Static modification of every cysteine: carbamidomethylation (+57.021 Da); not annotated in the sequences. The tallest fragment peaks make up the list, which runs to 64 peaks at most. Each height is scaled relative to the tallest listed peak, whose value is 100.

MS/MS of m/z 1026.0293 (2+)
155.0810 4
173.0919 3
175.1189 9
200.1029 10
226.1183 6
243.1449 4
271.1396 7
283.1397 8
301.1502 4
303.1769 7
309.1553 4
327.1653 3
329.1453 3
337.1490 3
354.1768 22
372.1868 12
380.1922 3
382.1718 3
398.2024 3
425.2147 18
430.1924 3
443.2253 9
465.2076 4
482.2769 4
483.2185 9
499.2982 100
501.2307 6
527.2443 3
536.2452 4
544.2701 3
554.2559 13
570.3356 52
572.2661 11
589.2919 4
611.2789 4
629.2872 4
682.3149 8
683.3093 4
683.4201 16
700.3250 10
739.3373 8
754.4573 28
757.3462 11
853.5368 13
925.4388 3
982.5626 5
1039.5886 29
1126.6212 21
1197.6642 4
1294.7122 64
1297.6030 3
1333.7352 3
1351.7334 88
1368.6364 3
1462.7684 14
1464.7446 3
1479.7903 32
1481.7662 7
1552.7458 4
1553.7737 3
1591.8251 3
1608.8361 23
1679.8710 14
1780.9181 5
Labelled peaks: 499.2982 y4; 1351.7334 y14; 1294.7122 y13; 570.3356 y5; 1479.7903 y15; 1039.5886 y10; 754.4573 y7; 1608.8361 y16; 354.1768 b5-H2O; 1126.6212 y11; 425.2147 b6-H2O; 683.4201 y6; 1462.7684 y15-NH3; 1679.8710 y17; 554.2559 b7-H2O; 372.1868 b5; 572.2661 b7; 757.3462 b9; 700.3250 b8; 200.1029 b3; 443.2253 b6; 175.1189 y1; 283.1397 int. QGP; 682.3149 b8-H2O; 739.3373 b9-H2O; 271.1396 b4; 303.1769 y2; 226.1183 int. GPA; 982.5626 y9; 1780.9181 y18; 243.1449 a4; 1197.6642 y12; 155.0810 int. GP; 482.2769 y4-NH3; 1552.7458 b18; 301.1502 int. GAAT; 430.1924 int. TAEQ; 173.0919 int. AT; 1297.6030 b15; 1368.6364 b16; 925.4388 b11; 329.1453 int. AEQ; 544.2701 a7
Candidates:
#1 AGAATAEQGPASGEVALAPVQR [confident]
PTMs: none; Formula: C86H143N27O31; Precursor mass error: -0.1 ppm; Share of listed intensity explained: 88%; Residues whose order the peaks leave open: A1-A3, E14-V15, P19-V20

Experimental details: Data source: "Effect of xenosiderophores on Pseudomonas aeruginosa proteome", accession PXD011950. The origin of the sample is Pseudomonas aeruginosa PAO1. The sample: strain: PAO1; material: cell lysate; medium: iron-starvation medium. Digestion of the proteins employed trypsin. Recorded on Q Exactive.